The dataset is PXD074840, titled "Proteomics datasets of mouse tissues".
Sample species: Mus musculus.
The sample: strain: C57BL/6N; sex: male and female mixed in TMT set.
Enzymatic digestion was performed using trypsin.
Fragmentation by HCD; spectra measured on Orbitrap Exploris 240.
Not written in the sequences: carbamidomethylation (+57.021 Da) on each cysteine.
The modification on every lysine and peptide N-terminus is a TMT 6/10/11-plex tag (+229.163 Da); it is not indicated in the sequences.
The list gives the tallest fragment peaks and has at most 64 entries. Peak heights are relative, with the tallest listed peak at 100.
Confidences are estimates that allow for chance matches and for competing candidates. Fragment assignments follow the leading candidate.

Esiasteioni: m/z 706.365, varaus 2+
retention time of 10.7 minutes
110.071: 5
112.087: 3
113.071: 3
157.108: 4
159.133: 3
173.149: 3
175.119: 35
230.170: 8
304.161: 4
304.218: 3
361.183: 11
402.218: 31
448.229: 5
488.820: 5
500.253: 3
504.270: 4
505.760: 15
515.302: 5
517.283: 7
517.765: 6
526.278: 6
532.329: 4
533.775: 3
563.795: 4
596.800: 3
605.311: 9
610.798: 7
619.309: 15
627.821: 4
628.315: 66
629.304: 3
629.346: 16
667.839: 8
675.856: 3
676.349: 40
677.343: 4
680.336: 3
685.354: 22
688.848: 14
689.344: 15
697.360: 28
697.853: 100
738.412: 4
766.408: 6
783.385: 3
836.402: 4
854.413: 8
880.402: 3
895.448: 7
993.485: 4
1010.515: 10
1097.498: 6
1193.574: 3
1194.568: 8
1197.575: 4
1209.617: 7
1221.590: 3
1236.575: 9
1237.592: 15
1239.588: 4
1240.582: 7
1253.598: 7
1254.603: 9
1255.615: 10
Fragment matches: prec-NH3++ at 697.853; y5-H2O at 628.315; y1 at 175.119; b2 at 402.218; prec-H2O++ at 697.360; b4 at 629.346; b9++ at 619.309; y8++ at 505.760; y3 at 361.183; y8 at 1010.515; cleaved tag at 230.170; b6 at 895.448; y4 at 517.283; b9-NH3++ at 610.798; b7-NH3++ at 517.765; b5 at 766.408; b7++ at 526.278; b3 at 515.302; b6++ at 448.229; immonium H at 110.071; y8-NH3 at 993.485; y1-H2O at 157.108; y2 at 304.161; a5 at 738.412; immonium R-NH3 at 112.087; y5-NH3 at 629.304; y6 at 783.385; y7-NH3 at 880.402; y4-NH3 at 500.253
Putative peptide: GDINHERGER
P(correct): 0.99
Formula: C54[13C]4H95N20[15N]O20 | Protein's organism: Mus musculus | Residues the ladder does not order: G1-D2